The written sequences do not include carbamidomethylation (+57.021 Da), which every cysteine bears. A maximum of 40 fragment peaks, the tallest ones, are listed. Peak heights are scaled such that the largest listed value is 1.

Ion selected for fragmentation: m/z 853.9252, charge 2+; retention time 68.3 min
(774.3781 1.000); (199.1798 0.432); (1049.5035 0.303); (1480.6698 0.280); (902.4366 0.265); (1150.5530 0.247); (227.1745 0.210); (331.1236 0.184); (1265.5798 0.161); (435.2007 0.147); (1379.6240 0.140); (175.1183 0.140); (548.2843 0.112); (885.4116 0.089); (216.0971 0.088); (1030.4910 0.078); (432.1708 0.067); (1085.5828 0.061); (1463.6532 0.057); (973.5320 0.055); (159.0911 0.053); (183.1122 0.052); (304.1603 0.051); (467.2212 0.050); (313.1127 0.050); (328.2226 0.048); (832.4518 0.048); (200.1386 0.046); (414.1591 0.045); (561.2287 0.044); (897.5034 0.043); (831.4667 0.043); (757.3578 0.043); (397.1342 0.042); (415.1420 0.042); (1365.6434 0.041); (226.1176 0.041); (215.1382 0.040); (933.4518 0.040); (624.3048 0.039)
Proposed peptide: LITNDTFQPEIMER (confidence 0.99)
Monoisotopic mass: 1705.8345 Da
Mass error: +0.8 ppm
Backbone bonds with an ion: 11 of 13
Precursor neutral mass: 1705.836 Da
What each peak is:
* 175.1183 = y1
* 199.1798 = a2
* 215.1382 = IT internal
* 216.0971 = TN internal
* 226.1176 = QP internal
* 227.1745 = b2
* 304.1603 = y2
* 313.1127 = TND-H2O internal
* 328.2226 = b3
* 331.1236 = TND internal
* 432.1708 = TNDT internal
* 435.2007 = y3
* 548.2843 = y4
* 757.3578 = y6-NH3
* 774.3781 = y6
* 885.4116 = y7-NH3
* 902.4366 = y7
* 1049.5035 = y8
* 1150.5530 = y9
* 1265.5798 = y10
* 1379.6240 = y11
* 1463.6532 = y12-NH3
* 1480.6698 = y12

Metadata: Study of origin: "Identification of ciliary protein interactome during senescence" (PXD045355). Material from Homo sapiens was analysed. The protease here was trypsin. Acquisition instrument: Q Exactive.